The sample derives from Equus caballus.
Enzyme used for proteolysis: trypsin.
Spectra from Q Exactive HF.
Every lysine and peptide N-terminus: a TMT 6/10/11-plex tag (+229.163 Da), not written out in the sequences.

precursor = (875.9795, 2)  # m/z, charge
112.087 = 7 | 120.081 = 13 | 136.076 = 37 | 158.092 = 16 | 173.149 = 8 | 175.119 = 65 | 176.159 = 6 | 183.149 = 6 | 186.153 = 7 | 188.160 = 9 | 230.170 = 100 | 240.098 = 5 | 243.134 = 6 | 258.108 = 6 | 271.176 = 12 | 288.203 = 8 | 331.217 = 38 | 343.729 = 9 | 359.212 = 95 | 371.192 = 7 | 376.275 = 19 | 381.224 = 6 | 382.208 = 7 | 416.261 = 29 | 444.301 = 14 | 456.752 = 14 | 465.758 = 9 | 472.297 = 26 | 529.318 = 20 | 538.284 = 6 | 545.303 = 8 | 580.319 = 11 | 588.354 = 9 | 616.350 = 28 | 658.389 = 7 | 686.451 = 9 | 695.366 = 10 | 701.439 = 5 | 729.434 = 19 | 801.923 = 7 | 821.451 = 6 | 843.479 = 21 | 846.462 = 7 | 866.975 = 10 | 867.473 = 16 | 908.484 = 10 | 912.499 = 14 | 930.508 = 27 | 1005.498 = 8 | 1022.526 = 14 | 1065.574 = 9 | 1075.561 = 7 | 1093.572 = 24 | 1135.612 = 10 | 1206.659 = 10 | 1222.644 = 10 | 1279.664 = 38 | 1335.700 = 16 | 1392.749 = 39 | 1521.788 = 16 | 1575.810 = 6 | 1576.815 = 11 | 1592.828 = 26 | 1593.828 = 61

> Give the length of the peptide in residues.
13 amino acid residues.

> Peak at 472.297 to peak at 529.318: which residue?
The gap amounts to 57.021; the matching residue is glycine (G) at residue mass 57.021.

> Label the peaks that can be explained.
m/z 175.119: y1+
m/z 288.203: y2+
m/z 416.261: y3+
m/z 545.303: y4+
m/z 658.389: y5+
m/z 821.451: y6+
m/z 908.484: y7+
m/z 1022.526: y8+
m/z 1135.612: y9+
m/z 1222.644: y10+
m/z 1279.664: y11+
m/z 1392.749: y12+
m/z 359.212: b1+
m/z 472.297: b2+
m/z 529.318: b3+
m/z 616.350: b4+
m/z 729.434: b5+
m/z 843.479: b6+
m/z 930.508: b7+
m/z 1093.572: b8+
m/z 1206.659: b9+
m/z 1335.700: b10+
m/z 158.092: y1-NH3+
m/z 271.176: y2-NH3+
m/z 1005.498: y8-NH3+
m/z 912.499: b7-H2O+
m/z 1075.561: b8-H2O+
m/z 331.217: a1+
m/z 444.301: a2+
m/z 588.354: a4+
m/z 701.439: a5+
m/z 1065.574: a8+
m/z 866.975: precursor-H2O++
m/z 867.473: precursor-NH3++
m/z 240.098: internal EQ-H2O
m/z 243.134: internal LE
m/z 258.108: internal EQ
m/z 371.192: internal LEQ
m/z 112.087: imm R-NH3
m/z 136.076: imm Y
m/z 230.170: tag ion

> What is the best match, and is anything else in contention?
ELGSLNSYLEQLR
How sure: confident

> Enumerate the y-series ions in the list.
y1, y2, y3, y4, y5, y6, y7, y8, y9, y10, y11 and y12.

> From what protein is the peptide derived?
Tripartite motif-containing protein 72 (TRIM72, A0A9L0RXQ7), residues 208 to 220.